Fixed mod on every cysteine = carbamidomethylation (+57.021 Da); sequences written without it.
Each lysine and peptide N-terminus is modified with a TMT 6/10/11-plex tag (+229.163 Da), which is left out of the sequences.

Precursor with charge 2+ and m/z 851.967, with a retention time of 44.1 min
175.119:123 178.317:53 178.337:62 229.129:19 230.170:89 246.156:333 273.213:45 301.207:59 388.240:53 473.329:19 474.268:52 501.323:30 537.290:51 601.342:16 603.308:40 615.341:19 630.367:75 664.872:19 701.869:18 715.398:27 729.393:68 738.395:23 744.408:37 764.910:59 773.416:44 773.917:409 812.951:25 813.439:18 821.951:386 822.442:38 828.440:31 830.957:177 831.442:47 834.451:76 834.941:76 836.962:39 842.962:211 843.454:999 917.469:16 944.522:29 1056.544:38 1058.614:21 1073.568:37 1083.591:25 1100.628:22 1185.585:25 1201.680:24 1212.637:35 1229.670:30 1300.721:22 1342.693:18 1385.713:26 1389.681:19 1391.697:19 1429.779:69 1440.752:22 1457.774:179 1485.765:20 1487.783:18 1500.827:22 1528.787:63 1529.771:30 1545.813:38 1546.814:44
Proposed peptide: ASLENSLREVEAR [very high, 99%]
Mods: only the fixed ones
Formula: C68[13C]4H124N21[15N]O25
Backbone bonds with an ion: 12 of 12
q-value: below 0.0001
Protein's organism: Homo sapiens
Observed mass: 1701.919 Da
Order not shown by the fragments: none
Peak annotations: 843.454 -> precursor-NH3^2; 246.156 -> y(2); 842.962 -> precursor-H2O^2; 1457.774 -> b(11); 175.119 -> y(1); 230.170 -> tag ion; 630.367 -> b(4); 1429.779 -> a(11); 729.393 -> b(11)^2; 764.910 -> b(12)^2; 301.207 -> b(1); 388.240 -> b(2); 474.268 -> y(4); 537.290 -> y(9)^2; 831.442 -> b(6); 273.213 -> a(1); 603.308 -> y(5); 1056.544 -> y(9)-NH3; 744.408 -> b(5); 1073.568 -> y(9); 1212.637 -> b(9)-NH3; 501.323 -> b(3); 1229.670 -> b(9); 944.522 -> b(7); 1385.713 -> y(12)-NH3; 1083.591 -> b(8)-NH3; 1185.585 -> y(10)-NH3; 1201.680 -> a(9); 1100.628 -> b(8); 1440.752 -> b(11)-NH3; 229.129 -> y(2)-NH3; 615.341 -> b(9)^2; 664.872 -> b(10)^2; 473.329 -> a(3); 701.869 -> y(12)^2; 813.439 -> b(6)-H2O

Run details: Species sampled: Homo sapiens. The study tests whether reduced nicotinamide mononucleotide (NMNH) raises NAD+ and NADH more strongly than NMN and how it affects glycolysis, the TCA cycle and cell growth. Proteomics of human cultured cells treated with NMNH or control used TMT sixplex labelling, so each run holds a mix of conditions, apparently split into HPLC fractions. The sample: material: cultured cells. Peptides were produced with trypsin as the protease. MS instrument: Orbitrap Fusion Lumos | fragmentation: HCD.